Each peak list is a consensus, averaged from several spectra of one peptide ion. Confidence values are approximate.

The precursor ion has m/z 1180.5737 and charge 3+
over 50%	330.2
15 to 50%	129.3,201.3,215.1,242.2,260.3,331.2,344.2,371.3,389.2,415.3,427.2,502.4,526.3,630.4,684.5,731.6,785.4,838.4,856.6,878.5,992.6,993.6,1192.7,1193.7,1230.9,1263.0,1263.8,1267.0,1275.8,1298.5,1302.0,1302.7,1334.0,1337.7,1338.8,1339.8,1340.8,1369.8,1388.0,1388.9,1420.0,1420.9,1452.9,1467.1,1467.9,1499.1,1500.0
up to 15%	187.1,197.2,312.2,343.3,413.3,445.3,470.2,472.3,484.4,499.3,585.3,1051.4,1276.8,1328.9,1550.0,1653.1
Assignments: 260.3: y2 +IK, 389.2: y3 +E, 502.4: y4 +I, 630.4: y5 +Q, 731.6: y6 +T, 878.5: y7 +F, 992.6: y8 +N, 1192.7: y10 +SL, 1339.8: y11 +M(+15.99), 1452.9: y12 +I, 1653.1: y14 +SL, 1263.0: y21++, 1298.5: y22++ +A, 1334.0: y23++ +A, 1420.0: y25++ +TA, 1499.1: y27++ +GT, 215.1: b2 +VD, 330.2: b3 +D, 242.2: y2-H2O, 371.3: y3-H2O, 484.4: y4-H2O, 197.2: b2-H2O, 312.2: b3-H2O, 526.3: b5-H2O, 785.4: b8-H2O, 187.1: a2, 415.3: a4, 993.6: y8 iso1, 1193.7: y10 iso1, 1340.8: y11 iso1
Peptide candidates:
* VDDLTGTTAAANNM(+15.99)MDIHSLIM(+15.99)SLNFTQIEIK, 0.50
* VDDLTGTTAAANNMM(+15.99)DIHSLIM(+15.99)SLNFTQIEIK, 0.50

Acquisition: This one is from Zea mays. The method of fragmentation was HCD. Fragment m/z values are accurate only to about 0.5.